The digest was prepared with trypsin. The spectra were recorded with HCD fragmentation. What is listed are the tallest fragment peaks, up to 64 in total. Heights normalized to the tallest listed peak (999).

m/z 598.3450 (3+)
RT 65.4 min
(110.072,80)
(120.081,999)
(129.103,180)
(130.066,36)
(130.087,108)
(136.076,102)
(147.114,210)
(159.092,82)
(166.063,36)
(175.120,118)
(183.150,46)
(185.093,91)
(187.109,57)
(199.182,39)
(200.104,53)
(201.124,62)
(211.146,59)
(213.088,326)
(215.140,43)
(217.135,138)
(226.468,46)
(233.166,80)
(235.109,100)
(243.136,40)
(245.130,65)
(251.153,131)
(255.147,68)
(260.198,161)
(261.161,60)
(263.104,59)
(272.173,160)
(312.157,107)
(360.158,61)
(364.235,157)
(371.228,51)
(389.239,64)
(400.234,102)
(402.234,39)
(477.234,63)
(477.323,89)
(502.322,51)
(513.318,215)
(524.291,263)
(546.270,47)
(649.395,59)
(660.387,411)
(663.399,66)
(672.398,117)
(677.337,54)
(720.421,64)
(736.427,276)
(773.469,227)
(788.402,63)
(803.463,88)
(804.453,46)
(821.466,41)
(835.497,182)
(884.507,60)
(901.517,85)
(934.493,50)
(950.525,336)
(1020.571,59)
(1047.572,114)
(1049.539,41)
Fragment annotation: y1 +R 175.120; y2 +P 272.173; y3 +Q 400.234; y4 +L 513.318; y5 +F 660.387; y6 +L 773.469; y7 +Q 901.517; b2 +IH 251.153; b3 +L 364.235; b4 +L 477.323; b5 +W 663.399; b6 +G 720.421; b7 +T 821.466; b9 +AQ 1020.571; y2-NH3 255.147; y7-NH3 884.507; b7-H2O 803.463; b7-H2O++ 402.234; internal AQ 200.104; internal LF-CO 233.166; internal LF 261.161; immonium H 110.072; immonium F 120.081; immonium W 159.092
Candidate: IHLLWGTAQLFLQPR - near certain
Molecular formula: C86H133N23O19; Cleavages seen: 13 of 14; Measured neutral mass: 1792.013 Da